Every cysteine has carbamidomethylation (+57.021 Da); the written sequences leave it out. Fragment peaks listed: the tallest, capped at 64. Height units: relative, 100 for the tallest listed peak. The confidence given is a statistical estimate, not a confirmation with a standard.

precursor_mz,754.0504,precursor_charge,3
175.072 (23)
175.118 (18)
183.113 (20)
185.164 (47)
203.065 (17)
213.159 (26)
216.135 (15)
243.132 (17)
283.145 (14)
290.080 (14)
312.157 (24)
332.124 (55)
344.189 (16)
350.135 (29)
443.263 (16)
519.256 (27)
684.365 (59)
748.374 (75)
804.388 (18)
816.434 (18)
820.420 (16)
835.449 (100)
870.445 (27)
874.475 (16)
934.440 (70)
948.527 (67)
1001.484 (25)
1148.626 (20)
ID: DSFYVQDEKTVLSGLESSKK, 0.90
Mods: none
Molecular formula: C99H158N24O36
Precursor mass error: +1.0 ppm
Cleavages seen: 5 of 19
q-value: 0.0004
Protein match: P-type Ca(2+) transporter (IGS65_004415, A0AAX1K4V7)
Location: 8-27
Protein's organism: Streptococcus mutans
Peak labels: 835.45: y8+ | 948.53: y9+ | 874.48: y16++ | 203.07: b2+ | 350.14: b3+ | 216.14: y4-H2O++ | 816.43: y15-NH3++ | 332.12: b3-H2O+ | 175.07: a2+ | 748.37: precursor-NH3+++ | 185.16: int. VL-CO | 213.16: int. VL | 243.13: int. LE

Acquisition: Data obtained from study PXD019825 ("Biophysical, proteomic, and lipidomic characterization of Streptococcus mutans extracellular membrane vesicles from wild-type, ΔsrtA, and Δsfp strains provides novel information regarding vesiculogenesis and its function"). The sample was obtained from Streptococcus mutans serotype C. Sample details: material: cytoplasmic membrane; medium: Terleckyj defined medium; genotype: sfp deletion. Enzyme: trypsin. Analysis was carried out on Q Exactive HF.